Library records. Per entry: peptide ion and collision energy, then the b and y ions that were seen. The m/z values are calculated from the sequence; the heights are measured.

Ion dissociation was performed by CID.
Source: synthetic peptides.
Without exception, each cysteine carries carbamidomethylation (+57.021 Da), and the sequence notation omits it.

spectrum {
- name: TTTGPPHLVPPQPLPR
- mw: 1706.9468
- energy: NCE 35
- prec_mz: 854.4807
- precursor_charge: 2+
Product m/z | RelativeIntensity | label
:--- | :--- | :---
804.473 | 999 | y7
904.489 | 600 | b9
805.420 | 417 | b8
903.541 | 149 | y8
674.398 | 92 | y12++
753.433 | 68 | y14++
1016.625 | 65 | y9
702.909 | 47 | y13++
1250.737 | 34 | y11
707.420 | 28 | y6
482.309 | 27 | y4
692.336 | 27 | b7
1226.653 | 22 | b12
1153.684 | 17 | y10
1436.790 | 15 | b14
577.346 | 15 | y10++
1347.790 | 11 | y12
1001.541 | 9 | b10
610.367 | 7 | y5
1404.811 | 6 | y13
272.172 | 6 | y2
718.898 | 6 | b14++
625.872 | 5 | y11++
767.425 | 4 | b15++
555.277 | 4 | b6
1098.594 | 4 | b11
361.172 | 3 | b4
662.356 | 3 | b13++
385.256 | 3 | y3
501.274 | 2 | b10++
1505.859 | 2 | y14
1533.842 | 2 | b15
458.225 | 1 | b5
304.150 | 1 | b3
452.274 | 1 | y8++
1323.706 | 1 | b13
1606.906 | 1 | y15
403.214 | 1 | b8++
}

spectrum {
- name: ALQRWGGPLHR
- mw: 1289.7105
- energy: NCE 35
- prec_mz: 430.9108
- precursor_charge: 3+
Product m/z | RelativeIntensity | label
:--- | :--- | :---
553.802 | 999 | y9++
489.773 | 194 | y8++
490.277 | 194 | b9++
261.661 | 133 | y4++
425.262 | 125 | y3
411.722 | 120 | y7++
185.128 | 115 | b2
610.344 | 95 | y10++
522.315 | 76 | y4
290.172 | 72 | y5++
312.178 | 56 | y2
769.410 | 54 | b7
356.698 | 48 | b6++
579.336 | 47 | y5
385.209 | 44 | b7++
175.119 | 37 | y1
636.358 | 36 | y6
712.389 | 30 | b6
558.807 | 29 | b10++
318.682 | 27 | y6++
313.187 | 13 | b3
469.288 | 12 | b4
235.148 | 10 | b4++
328.187 | 9 | b5++
213.135 | 8 | y3++
655.367 | 8 | b5
822.437 | 6 | y7
979.547 | 2 | b9
978.538 | 1 | y8
}

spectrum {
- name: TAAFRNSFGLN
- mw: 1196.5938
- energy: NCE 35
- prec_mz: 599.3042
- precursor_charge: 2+
Product m/z | RelativeIntensity | label
:--- | :--- | :---
533.277 | 999 | b10++
513.262 | 568 | y9++
895.442 | 528 | b8
1065.548 | 452 | b10
537.267 | 350 | y5
547.299 | 274 | b5
1025.516 | 243 | y9
748.374 | 243 | b7
952.464 | 234 | b9
954.479 | 205 | y8
450.235 | 176 | y4
807.411 | 170 | y7
651.310 | 113 | y6
476.735 | 92 | b9++
303.166 | 92 | y3
661.342 | 90 | b6
244.129 | 72 | b3
246.145 | 59 | y2
391.198 | 42 | b4
173.092 | 37 | b2
448.225 | 21 | b8++
274.153 | 18 | b5++
331.174 | 5 | b6++
404.209 | 4 | y7++
1096.553 | 3 | y10
}

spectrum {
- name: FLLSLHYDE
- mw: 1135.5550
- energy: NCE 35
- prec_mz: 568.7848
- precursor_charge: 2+
Product m/z | RelativeIntensity | label
:--- | :--- | :---
876.410 | 999 | y7
763.326 | 386 | y6
261.160 | 320 | b2
989.494 | 168 | y8
989.509 | 168 | b8
676.294 | 162 | y5
563.210 | 140 | y4
495.251 | 126 | y8++
495.258 | 126 | b8++
438.709 | 125 | y7++
461.276 | 97 | b4
711.419 | 75 | b6
374.244 | 72 | b3
874.482 | 55 | b7
426.151 | 50 | y3
263.087 | 25 | y2
574.360 | 19 | b5
382.167 | 2 | y6++
338.650 | 2 | y5++
356.213 | 2 | b6++
282.108 | 1 | y4++
}

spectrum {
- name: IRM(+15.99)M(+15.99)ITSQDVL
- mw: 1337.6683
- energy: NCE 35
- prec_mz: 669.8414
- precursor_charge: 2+
Product m/z | RelativeIntensity | label
:--- | :--- | :---
604.294 | 999 | b10++
554.760 | 460 | b9++
778.395 | 85 | b6
677.347 | 74 | b5
993.486 | 56 | b8
1108.513 | 52 | b9
564.263 | 36 | b4
561.288 | 34 | y5
865.427 | 32 | b7
613.299 | 20 | y10++
474.256 | 18 | y4
497.246 | 17 | b8++
231.170 | 17 | y2
270.192 | 15 | b2
662.336 | 15 | y6
1069.490 | 14 | y9
346.197 | 9 | y3
417.228 | 5 | b3
1207.581 | 5 | b10
775.420 | 5 | y7
433.217 | 4 | b7++
339.177 | 3 | b5++
922.455 | 3 | y8
1225.592 | 1 | y10
}

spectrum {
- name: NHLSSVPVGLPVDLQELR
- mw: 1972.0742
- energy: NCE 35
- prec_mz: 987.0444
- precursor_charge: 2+
Product m/z | RelativeIntensity | label
:--- | :--- | :---
1335.763 | 999 | y12
969.536 | 410 | y8
638.326 | 155 | b6
1139.642 | 111 | y10
1004.552 | 94 | b10
1608.896 | 81 | y15
658.354 | 77 | b13++
658.388 | 77 | y5
930.023 | 56 | y17++
834.447 | 48 | b8
1315.700 | 47 | b13
365.193 | 42 | b3
1721.980 | 40 | y16
452.225 | 39 | b4
1521.864 | 38 | y14
1434.832 | 38 | y13
1238.710 | 28 | y11
891.468 | 26 | b9
773.415 | 26 | y6
1082.620 | 23 | y9
1428.785 | 21 | b14
872.484 | 19 | y7
1798.970 | 17 | b17
539.257 | 17 | b5
861.493 | 15 | y16++
1200.674 | 14 | b12
417.246 | 11 | y3
843.446 | 9 | b16++
1685.886 | 9 | b16
735.378 | 9 | b7
717.919 | 8 | y13++
1556.843 | 7 | b15
545.304 | 6 | y4
668.385 | 6 | y12++
761.435 | 5 | y14++
446.238 | 4 | b9++
551.306 | 3 | b11++
288.203 | 3 | y2
570.325 | 2 | y10++
}

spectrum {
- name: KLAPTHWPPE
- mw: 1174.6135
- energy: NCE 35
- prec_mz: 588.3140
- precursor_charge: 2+
Product m/z | RelativeIntensity | label
:--- | :--- | :---
514.787 | 999 | b9++
834.462 | 782 | b7
342.166 | 659 | y3
1028.568 | 563 | b9
934.442 | 370 | y8
863.405 | 268 | y7
245.113 | 246 | y2
528.245 | 208 | y4
1047.526 | 153 | y9
648.383 | 150 | b6
466.261 | 140 | b8++
931.515 | 119 | b8
242.186 | 118 | b2
524.267 | 77 | y9++
313.223 | 73 | b3
511.324 | 57 | b5
665.304 | 50 | y5
432.206 | 46 | y7++
467.725 | 26 | y8++
766.352 | 17 | y6
410.276 | 15 | b4
256.166 | 14 | b5++
333.156 | 6 | y5++
}

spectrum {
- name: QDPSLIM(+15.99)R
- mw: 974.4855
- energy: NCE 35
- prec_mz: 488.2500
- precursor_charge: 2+
Product m/z | RelativeIntensity | label
:--- | :--- | :---
366.707 | 999 | y6++
732.407 | 991 | y6
244.093 | 649 | b2
435.238 | 639 | y3
322.154 | 520 | y2
175.119 | 154 | y1
341.146 | 149 | b3
548.323 | 101 | y4
801.381 | 60 | b7
541.262 | 55 | b5
635.354 | 53 | y5
424.221 | 51 | y7++
847.434 | 49 | y7
654.346 | 35 | b6
274.665 | 34 | y4++
428.178 | 30 | b4
318.181 | 28 | y5++
}